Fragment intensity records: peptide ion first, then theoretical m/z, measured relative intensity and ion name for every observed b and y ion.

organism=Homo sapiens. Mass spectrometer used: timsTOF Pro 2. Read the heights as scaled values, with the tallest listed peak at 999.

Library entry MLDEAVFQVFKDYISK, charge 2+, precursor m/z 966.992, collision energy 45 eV
• 234.1448|777 (y2)
• 245.1318|634 (b2)
• 347.2289|222 (y3)
• 360.1588|824 (b3)
• 489.2014|174 (b4)
• 510.2922|460 (y4)
• 560.2385|824 (b5)
• 625.3192|159 (y5)
• 659.3069|761 (b6)
• 753.4141|174 (y6)
• 806.3753|349 (b7)
• 900.4825|571 (y7)
• 934.4339|666 (b8)
• 999.5510|190 (y8)
• 1033.5023|619 (b9)
• 1127.6095|190 (y9)
• 1180.5707|333 (b10)
• 1274.6780|824 (y10)
• 1373.7463|999 (y11)
• 1423.6926|206 (b12)
• 1444.7834|159 (y12)
• 1573.8260|729 (y13)
• 1586.7560|396 (b13)
• 1699.8400|349 (b14)

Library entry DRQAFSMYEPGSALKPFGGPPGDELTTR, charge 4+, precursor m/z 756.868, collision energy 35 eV
• 353.1694|338 (b6 2+)
• 618.2994|169 (b5)
• 619.3409|184 (y5)
• 705.3315|154 (b6)
• 828.4412|461 (y16 2+)
• 836.3719|476 (b7)
• 888.4421|154 (y8)
• 948.9943|200 (y19 2+)
• 999.4353|492 (b8)
• 1042.5164|246 (y10)
• 1099.5378|184 (y11)
• 1128.4779|154 (b9)
• 1343.6591|999 (y13)

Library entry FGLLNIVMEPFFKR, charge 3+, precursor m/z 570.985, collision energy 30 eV
• 347.7054|505 (y5 2+)
• 527.2811|146 (y8 2+)
• 597.3508|135 (y4)
• 658.3923|449 (b6)
• 694.4035|999 (y5)
• 823.4461|303 (y6)
• 888.5012|573 (b8)
• 954.4866|123 (y7)
• 1053.5551|404 (y8)

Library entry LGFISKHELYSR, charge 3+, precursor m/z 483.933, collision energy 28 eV
• 262.1510|618 (y2)
• 402.7036|868 (y6 2+)
• 425.2143|999 (y3)
• 466.7511|736 (y7 2+)
• 538.2984|171 (y4)
• 566.8091|145 (y9 2+)
• 667.3409|368 (y5)
• 668.8541|552 (y11 2+)
• 804.3999|368 (y6)
• 1019.5269|631 (y8)

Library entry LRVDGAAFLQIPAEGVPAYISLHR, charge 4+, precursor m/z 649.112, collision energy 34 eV
• 312.1779|446 (y2)
• 313.1927|437 (y5 2+)
• 478.7693|999 (y8 2+)
• 512.2939|252 (y4)
• 612.3464|262 (b6)
• 625.3780|572 (y5)
• 683.3835|495 (b7)
• 788.4413|417 (y6)
• 830.4519|204 (b8)
• 859.4785|213 (y7)
• 956.5312|233 (y8)
• 1071.5946|378 (b10)
• 1184.6786|291 (b11)
• 1241.6637|107 (y11)

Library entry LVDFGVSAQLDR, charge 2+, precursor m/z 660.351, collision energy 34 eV
• 213.1598|401 (b2)
• 290.1459|228 (y2)
• 328.1867|566 (b3)
• 403.2299|322 (y3)
• 531.2885|87 (y4)
• 532.2766|385 (b5)
• 602.3256|197 (y5)
• 631.3450|456 (b6)
• 689.3577|566 (y6)
• 718.3770|385 (b7)
• 788.4261|370 (y7)
• 789.4141|189 (b8)
• 845.4476|999 (y8)
• 992.5160|275 (y9)
• 1107.5430|928 (y10)
• 1206.6113|79 (y11)

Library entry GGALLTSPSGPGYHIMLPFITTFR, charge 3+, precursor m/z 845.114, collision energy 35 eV
• 299.1714|565 (b4)
• 412.2554|753 (b5)
• 441.2476|362 (y7 2+)
• 513.3031|405 (b6)
• 524.2827|174 (y4)
• 600.3351|652 (b7)
• 637.3668|166 (y5)
• 688.3814|275 (y11 2+)
• 697.3879|72 (b8)
• 704.8646|217 (b15 2+)
• 784.4199|232 (b9)
• 784.4352|268 (y6)
• 846.9501|261 (y14 2+)
• 875.4609|166 (y15 2+)
• 881.4880|550 (y7)
• 918.9769|442 (y16 2+)
• 967.5033|673 (y17 2+)
• 994.5720|319 (y8)
• 1011.0193|840 (y18 2+)
• 1061.5431|999 (y19 2+)
• 1118.0852|290 (y20 2+)
• 1125.6125|253 (y9)
• 1174.6272|174 (y21 2+)
• 1375.7555|72 (y11)

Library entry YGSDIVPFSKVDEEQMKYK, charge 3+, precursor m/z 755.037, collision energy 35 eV
• 221.0921|261 (b2)
• 308.1241|454 (b3)
• 349.1887|261 (y5 2+)
• 423.1510|726 (b4)
• 438.2711|601 (y3)
• 478.2313|125 (y7 2+)
• 536.2351|556 (b5)
• 569.3116|681 (y4)
• 635.3035|329 (b6)
• 697.3702|125 (y5)
• 732.3563|182 (b7)
• 766.3767|534 (y12 2+)
• 814.9031|999 (y13 2+)
• 826.4128|284 (y6)
• 864.4373|772 (y14 2+)
• 920.9793|590 (y15 2+)
• 955.4553|488 (y7)
• 966.4567|919 (b9)
• 977.4668|136 (b17 2+)
• 978.4928|431 (y16 2+)
• 1022.0088|670 (y17 2+)
• 1050.5195|624 (y18 2+)
• 1070.4823|114 (y8)
• 1169.5507|318 (y9)
• 1384.6777|250 (y11)
• 1437.6897|148 (b13)
• 1628.7988|295 (y13)

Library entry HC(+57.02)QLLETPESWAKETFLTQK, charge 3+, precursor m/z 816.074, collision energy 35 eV
• 298.0968|710 (b2)
• 376.2191|802 (y3)
• 441.7105|552 (b7 2+)
• 497.7820|789 (y8 2+)
• 533.3006|473 (y9 2+)
• 539.2395|355 (b4)
• 626.3402|342 (y10 2+)
• 636.3715|447 (y5)
• 652.3235|315 (b5)
• 669.8563|723 (y11 2+)
• 691.3139|329 (b11 2+)
• 737.4192|447 (y6)
• 781.3661|552 (b6)
• 833.4278|145 (y14 2+)
• 866.4618|131 (y7)
• 882.4138|145 (b7)
• 897.9491|342 (y15 2+)
• 905.9250|539 (b15 2+)
• 979.4593|657 (b16 2+)
• 994.5568|513 (y8)
• 1011.0331|999 (y17 2+)
• 1065.5939|815 (y9)
• 1075.0624|145 (y18 2+)
• 1086.5251|776 (b18 2+)
• 1155.0778|552 (y19 2+)
• 1251.6732|342 (y10)
• 1381.6205|302 (b11)
• 1452.6576|276 (b12)
• 1564.8005|486 (y13)

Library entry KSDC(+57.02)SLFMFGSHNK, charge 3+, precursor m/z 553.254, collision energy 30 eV
• 261.1557|999 (y2)
• 271.6377|369 (y5 2+)
• 331.1612|220 (b3)
• 345.1719|269 (y6 2+)
• 398.2146|418 (y3)
• 485.2467|149 (y4)
• 542.2681|376 (y5)
• 578.2239|510 (b5)
• 664.2997|198 (y11 2+)
• 689.3365|383 (y6)
• 691.3079|631 (b6)
• 765.3292|220 (y13 2+)
• 820.3770|347 (y7)
• 838.3763|227 (b7)
• 967.4454|78 (y8)
• 969.4169|71 (b8)